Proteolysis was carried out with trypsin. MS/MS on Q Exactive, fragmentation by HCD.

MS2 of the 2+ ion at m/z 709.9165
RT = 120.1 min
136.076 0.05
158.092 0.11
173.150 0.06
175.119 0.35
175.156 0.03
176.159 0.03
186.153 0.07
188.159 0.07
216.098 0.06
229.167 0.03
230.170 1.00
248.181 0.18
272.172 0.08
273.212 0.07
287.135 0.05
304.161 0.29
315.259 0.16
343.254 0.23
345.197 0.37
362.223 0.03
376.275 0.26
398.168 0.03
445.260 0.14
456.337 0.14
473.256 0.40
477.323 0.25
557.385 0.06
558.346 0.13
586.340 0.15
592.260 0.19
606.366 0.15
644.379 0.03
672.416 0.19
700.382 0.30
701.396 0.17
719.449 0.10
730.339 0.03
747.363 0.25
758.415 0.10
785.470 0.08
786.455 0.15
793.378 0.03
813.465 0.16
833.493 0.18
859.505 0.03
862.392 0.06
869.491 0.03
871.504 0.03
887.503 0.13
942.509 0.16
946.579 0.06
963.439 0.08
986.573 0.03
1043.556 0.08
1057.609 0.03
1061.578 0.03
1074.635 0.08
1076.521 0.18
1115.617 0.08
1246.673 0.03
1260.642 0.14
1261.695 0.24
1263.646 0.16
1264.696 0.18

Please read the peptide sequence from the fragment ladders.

Precursor m/z 709.9165 at 2+ works out to 1417.818 Da neutral mass.

y ladder, read from the C-terminal end, beginning with water plus a proton (19.018):
y1 376.275: +357.257 = K(+229.16)
y2 477.323: +101.048 = T
y3 606.366: +129.043 = E
y4 719.449: +113.083 = L/I
y5 833.493: +114.044 = N
y6 946.579: +113.086 = L/I
y7 1074.635: +128.056 = Q
Subtract the last y ion from the whole peptide (MH+): 344.19 = D with the terminal +229.16

b series, read from the N-terminus, starting from a proton (1.007):
b1 345.197: +344.190 = D with the terminal +229.16
b2 473.256: +128.059 = Q
b3 586.340: +113.084 = L/I
b4 700.382: +114.042 = N
b5 813.465: +113.083 = L/I
b6 942.509: +129.044 = E
b7 1043.556: +101.047 = T
Final b -> MH+ less water: 357.26 = K(+229.16)

The match is [+229.1629]-DQINIETK[+229.1629] (calculated mass 1417.818 Da). The ladders do not distinguish L from I.

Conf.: 0.99
Annotation:
- cleaved tag, 230.170
- b1, 345.197
- y1, 376.275
- a2, 445.260
- b2, 473.256
- y2, 477.323
- a3, 558.346
- b3, 586.340
- y3, 606.366
- b4, 700.382
- parent-NH3²⁺, 701.396
- y4, 719.449
- a5, 785.470
- b5, 813.465
- y5, 833.493
- b6, 942.509
- y6, 946.579
- b7, 1043.556
- y7-NH3, 1057.609
- y7, 1074.635
Probably co-isolated: [+229.1629]-LITDNTVEER (2+, m/z 709.89): y1 175.119, y2 304.161, b2 456.337, b3 557.385, b4 672.416, y6 747.363, b5 786.455, y7 862.392, b6 887.503, y8 963.439, b7 986.573, y9 1076.521, b8 1115.617